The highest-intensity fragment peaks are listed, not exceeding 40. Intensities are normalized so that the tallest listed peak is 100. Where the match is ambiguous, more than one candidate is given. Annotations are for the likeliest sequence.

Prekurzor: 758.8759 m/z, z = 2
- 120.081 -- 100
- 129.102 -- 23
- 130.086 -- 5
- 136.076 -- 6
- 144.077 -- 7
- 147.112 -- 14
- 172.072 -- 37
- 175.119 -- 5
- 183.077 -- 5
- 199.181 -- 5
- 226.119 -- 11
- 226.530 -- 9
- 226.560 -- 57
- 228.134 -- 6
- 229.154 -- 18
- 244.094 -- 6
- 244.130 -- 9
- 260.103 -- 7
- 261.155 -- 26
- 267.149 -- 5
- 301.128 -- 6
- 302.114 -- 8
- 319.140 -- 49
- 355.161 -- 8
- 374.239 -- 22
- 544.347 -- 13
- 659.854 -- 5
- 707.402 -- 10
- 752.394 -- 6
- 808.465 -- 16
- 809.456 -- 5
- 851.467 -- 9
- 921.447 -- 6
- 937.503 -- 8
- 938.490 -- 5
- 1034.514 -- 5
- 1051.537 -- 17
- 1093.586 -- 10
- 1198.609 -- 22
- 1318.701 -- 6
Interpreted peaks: y1 147.112 | y2 261.155 | y3 374.239 | y5 544.347 | y6 707.402 | y8 937.503 | y9 1051.537 | y10 1198.609 | b2 172.072 | b3 319.140 | y1-H2O 129.102 | y1-NH3 130.086 | y2-NH3 244.130 | y9-NH3 1034.514 | b3-H2O 301.128 | b3-NH3 302.114 | a2 144.077 | internal-IN 228.134 | internal-NE 244.094 | immonium F 120.081 | immonium Y 136.076
Sequence: NGFFNETYGIINK
Confidence in the match: 0.70
Close rivals: NGFFNETYGILNK [0.25]
The sequence fits with Ile and with Leu.
Measured neutral mass: 1515.737 Da

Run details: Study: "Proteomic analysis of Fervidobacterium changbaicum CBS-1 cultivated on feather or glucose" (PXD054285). This one is from Fervidobacterium changbaicum. Experimental condition: strain: CBS-1; genome: CP026721. Cleaved with trypsin. Spectrometer: Orbitrap Exploris 480.